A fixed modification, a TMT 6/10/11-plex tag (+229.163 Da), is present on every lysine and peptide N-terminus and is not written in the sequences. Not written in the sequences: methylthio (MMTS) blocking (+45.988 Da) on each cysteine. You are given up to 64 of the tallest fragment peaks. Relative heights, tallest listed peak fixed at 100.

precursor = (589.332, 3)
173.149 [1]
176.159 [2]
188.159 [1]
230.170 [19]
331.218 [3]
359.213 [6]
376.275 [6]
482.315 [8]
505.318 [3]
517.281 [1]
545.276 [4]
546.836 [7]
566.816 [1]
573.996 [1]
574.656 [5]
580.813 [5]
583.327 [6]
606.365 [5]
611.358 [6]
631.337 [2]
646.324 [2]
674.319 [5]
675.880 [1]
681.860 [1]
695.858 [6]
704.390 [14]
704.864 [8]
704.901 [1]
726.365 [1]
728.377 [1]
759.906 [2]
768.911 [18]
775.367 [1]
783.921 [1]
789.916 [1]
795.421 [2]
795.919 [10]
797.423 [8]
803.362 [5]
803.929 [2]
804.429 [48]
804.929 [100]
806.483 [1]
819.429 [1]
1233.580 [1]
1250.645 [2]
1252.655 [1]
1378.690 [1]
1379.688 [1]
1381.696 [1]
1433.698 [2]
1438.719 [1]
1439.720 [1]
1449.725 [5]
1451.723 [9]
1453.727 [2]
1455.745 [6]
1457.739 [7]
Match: EGEEEKTEK, probability 0.99
Chemical formula: C67[13C]12H131N14[15N]3O27; Calculated mass: 1764.9714 Da; Intensity explained: 31%; Bond coverage: 8 of 8; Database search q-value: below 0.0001; From protein: Ryanodine receptor 1 (Ryr1, E9PZQ0); Protein positions: 2829-2837; Neutral mass: 1764.974 Da
Assignments: 230.17 (whole tag) | 704.39 (y8++) | 482.32 (y4++) | 546.84 (y5++) | 611.36 (y6++) | 583.33 (parent-H2O+++) | 695.86 (b8++) | 376.28 (y1+) | 359.21 (b1+) | 803.36 (b5+) | 674.32 (b4+) | 606.37 (y3+) | 580.81 (b6++) | 545.28 (b3+) | 505.32 (y2+) | 331.22 (a1+) | 631.34 (b7++) | 646.32 (a4+) | 675.88 (y7++) | 775.37 (a5+) | 517.28 (a3+)

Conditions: Sample source (organism): Mus musculus. Digestion enzyme: trypsin. Spectrometer: Orbitrap Fusion Lumos.